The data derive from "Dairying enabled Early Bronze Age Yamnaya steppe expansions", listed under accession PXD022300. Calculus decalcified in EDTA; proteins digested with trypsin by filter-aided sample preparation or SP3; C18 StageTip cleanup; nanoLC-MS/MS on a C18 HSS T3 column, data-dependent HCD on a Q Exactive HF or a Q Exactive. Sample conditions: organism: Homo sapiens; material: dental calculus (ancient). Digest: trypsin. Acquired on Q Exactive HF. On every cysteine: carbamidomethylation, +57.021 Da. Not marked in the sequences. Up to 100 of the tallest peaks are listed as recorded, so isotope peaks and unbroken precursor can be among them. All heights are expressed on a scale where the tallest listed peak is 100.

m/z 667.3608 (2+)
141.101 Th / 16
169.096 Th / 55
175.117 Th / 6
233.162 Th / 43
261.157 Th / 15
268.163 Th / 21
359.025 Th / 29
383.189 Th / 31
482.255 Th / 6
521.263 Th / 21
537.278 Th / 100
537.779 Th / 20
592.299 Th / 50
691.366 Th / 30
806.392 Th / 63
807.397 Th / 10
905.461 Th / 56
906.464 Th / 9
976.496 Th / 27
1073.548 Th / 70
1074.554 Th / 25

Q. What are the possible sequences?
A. IFPAVDVAASSTR (0.99)

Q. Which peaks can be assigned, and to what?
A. {"537.278": "y11++", "1073.548": "y11", "806.392": "y8", "905.461": "y9", "169.096": "int PA", "592.299": "y6", "233.162": "a2", "383.189": "int PAVD", "691.366": "y7", "976.496": "y10", "1074.554": "y11 isotope", "268.163": "int PAV", "521.263": "y5", "537.779": "y11++ isotope", "141.101": "int PA-CO", "261.157": "b2", "807.397": "y8 isotope", "906.464": "y9 isotope", "175.117": "y1", "482.255": "int PAVDV"}

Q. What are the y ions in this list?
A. y1, y5, y6, y7, y8, y9, y10 and y11.

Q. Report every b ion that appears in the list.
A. b2.

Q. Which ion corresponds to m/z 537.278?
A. m/z 537.278, ion y11++, the last 11 residues (PAVDVAASSTR), charge 2+.

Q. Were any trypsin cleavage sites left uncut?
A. No, none.